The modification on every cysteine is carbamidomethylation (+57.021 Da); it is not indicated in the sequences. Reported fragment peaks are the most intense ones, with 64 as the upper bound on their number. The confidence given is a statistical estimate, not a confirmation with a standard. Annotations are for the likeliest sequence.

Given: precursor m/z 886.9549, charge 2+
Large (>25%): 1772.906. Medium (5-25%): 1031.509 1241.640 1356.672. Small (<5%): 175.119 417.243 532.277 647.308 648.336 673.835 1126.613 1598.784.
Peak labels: 1772.91 (precursor), 1241.64 (b11), 1356.67 (b12), 1031.51 (y8), 417.24 (y3), 175.12 (y1), 1126.61 (b10), 532.28 (y4), 647.31 (y5), 1598.78 (b14), 673.84 (y11(2+))
Interpretation: ILAESLDRIDDDLER
Estimated confidence: 90%
Molecular formula: C74H125N21O29; Calculated monoisotopic mass: 1771.8952 Da; Precursor error: +0.0 ppm; Share of listed intensity explained: 98%; Backbone bonds with an ion: 6 of 14; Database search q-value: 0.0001; Protein's organism: Trichoplusia ni; Neutral mass: 1771.895 Da

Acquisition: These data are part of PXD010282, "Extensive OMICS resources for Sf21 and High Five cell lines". Organisms in this study: Spodoptera frugiperda and Trichoplusia ni. Sample details: strain: High Five; material: cells; extract: tryptic peptides, high pH reversed-phase prefractionated; method: MaxQuant Andromeda peak list, HCD FTMS. Digestion was done with trypsin. Where isotope peaks gave a fragment's charge, it was converted to its singly charged m/z.